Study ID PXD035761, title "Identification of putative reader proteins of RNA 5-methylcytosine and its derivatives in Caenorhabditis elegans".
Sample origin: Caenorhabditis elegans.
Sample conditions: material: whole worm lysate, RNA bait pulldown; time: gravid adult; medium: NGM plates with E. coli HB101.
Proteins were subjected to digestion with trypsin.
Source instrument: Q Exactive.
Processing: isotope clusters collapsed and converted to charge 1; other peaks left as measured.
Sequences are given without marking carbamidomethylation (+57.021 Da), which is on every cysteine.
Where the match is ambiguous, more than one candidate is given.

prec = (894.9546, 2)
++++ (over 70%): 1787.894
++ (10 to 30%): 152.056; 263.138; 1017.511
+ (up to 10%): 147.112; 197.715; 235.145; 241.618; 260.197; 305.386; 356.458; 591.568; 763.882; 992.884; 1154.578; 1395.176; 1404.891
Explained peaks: [(147.112, "y(1)"), (235.145, "a(2)"), (260.197, "y(2)"), (263.138, "b(2)"), (763.882, "y(14)(2+)"), (1017.511, "y(9)"), (1154.578, "y(10)")]
Ranking:
- VYVSSVHPDLSETDLK (90%)
Precursor error: +0.3 ppm
Cleavages seen: 5 of 15
Order not shown by the fragments: V1-Y2, V3-V6, P8-D14